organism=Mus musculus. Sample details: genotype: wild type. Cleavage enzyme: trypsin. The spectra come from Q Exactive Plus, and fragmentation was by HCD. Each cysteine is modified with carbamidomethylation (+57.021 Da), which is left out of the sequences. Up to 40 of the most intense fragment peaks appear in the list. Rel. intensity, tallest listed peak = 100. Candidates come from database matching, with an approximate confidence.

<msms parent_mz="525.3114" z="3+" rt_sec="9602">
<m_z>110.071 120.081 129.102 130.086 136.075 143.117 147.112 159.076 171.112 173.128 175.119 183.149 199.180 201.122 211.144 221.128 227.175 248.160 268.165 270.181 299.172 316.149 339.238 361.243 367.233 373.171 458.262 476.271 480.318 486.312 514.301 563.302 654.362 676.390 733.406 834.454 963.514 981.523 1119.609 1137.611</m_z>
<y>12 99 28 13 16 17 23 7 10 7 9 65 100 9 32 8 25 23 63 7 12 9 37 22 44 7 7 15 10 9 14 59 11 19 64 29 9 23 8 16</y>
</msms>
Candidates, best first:
  LIPLGVFTGLSN(deam)LTK	confident, 99%
Calculated mass: 1572.9127 Da
Precursor mass error: -0.2 ppm
Bond coverage: 11 of 14
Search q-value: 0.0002
Source protein: Leucine-rich repeat and immunoglobulin-like domain-containing nogo receptor-interacting protein 1 (Lingo1, Q9D1T0)
Protein's organism: Mus musculus
Observed mass: 1572.912 Da
Residues the ladder does not order: P3-L4, G5-V6
Peak labels:
| m/z | ion |
|---|---|
| 147.112 | y1 +K |
| 248.160 | y2 +T |
| 361.243 | y3 +L |
| 476.271 | y4 +N(deam) |
| 563.302 | y5 +S |
| 676.390 | y6 +L |
| 733.406 | y7 +G |
| 834.454 | y8 +T |
| 981.523 | y9 +F |
| 1137.611 | y11 +GV |
| 227.175 | b2 +LI |
| 129.102 | y1-H2O |
| 130.086 | y1-NH3 |
| 458.262 | y4-H2O |
| 963.514 | y9-H2O |
| 1119.609 | y11-H2O |
| 199.180 | a2 |
| 143.117 | internal-LG-CO |
| 159.076 | internal-TG |
| 171.112 | internal-LG |
| 173.128 | internal-LS-CO |
| 183.149 | internal-IP-CO |
| 201.122 | internal-LS |
| 211.144 | internal-IP |
| 268.165 | internal-PLG |
| 270.181 | internal-LGV |
| 316.149 | internal-LSN(deam) |
| 367.233 | internal-PLGV |
| 373.171 | internal-GLSN(deam) |
| 514.301 | internal-PLGVF |
| 120.081 | imm(F) |